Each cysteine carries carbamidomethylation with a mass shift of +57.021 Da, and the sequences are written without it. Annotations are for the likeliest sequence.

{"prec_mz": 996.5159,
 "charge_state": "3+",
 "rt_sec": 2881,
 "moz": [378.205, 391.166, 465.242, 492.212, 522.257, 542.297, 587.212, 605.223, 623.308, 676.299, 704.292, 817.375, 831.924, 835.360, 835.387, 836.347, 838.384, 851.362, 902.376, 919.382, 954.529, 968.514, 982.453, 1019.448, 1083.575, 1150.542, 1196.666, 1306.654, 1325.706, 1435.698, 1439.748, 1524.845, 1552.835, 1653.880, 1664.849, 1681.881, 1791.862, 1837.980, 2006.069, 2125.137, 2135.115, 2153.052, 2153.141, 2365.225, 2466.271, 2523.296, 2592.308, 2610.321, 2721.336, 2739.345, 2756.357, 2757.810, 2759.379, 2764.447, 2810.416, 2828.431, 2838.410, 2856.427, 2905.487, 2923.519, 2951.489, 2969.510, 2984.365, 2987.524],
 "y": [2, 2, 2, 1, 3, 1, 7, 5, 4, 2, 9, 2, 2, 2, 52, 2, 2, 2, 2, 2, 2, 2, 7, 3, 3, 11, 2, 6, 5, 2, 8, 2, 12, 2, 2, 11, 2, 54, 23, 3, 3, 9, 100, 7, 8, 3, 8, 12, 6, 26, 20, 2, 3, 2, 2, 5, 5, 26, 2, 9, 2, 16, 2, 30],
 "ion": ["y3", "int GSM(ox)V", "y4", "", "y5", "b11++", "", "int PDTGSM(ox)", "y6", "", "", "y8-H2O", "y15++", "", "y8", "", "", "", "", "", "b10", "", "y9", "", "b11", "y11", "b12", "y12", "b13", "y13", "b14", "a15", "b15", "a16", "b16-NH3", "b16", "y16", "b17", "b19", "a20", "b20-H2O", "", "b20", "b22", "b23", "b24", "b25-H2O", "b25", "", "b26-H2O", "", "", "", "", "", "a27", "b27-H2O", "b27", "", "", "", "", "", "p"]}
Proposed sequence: GGIGRAVTIEEIENIERPAFPDTGSM(ox)VL
Confidence: 99%
Not ruled out: none in contention
Modifications: oxidation on M26 | Molecular formula: C129H211N35O44S | Calculated mass: 2986.5070 Da | Precursor error: +6.3 ppm | Matched intensity: 81% | Bond coverage: 15 of 27 | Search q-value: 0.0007 | Order not fixed by the main ion series: G1-E10, P18-A19, P21-D22, M26-V27

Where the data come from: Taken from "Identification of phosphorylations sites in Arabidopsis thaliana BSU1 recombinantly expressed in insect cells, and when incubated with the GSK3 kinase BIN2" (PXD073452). Taxonomy: Arabidopsis thaliana. The study maps in vitro phosphorylation sites of the Arabidopsis phosphatase BSU1 (Kelch domain, phosphatase domain and full-length protein) expressed in baculovirus-infected insect cells. The proteins were analysed alone (control) or after incubation with the GSK3 kinase BIN2 expressed in E. coli, with ATP and MgCl2. Digestion was done with chymotrypsin.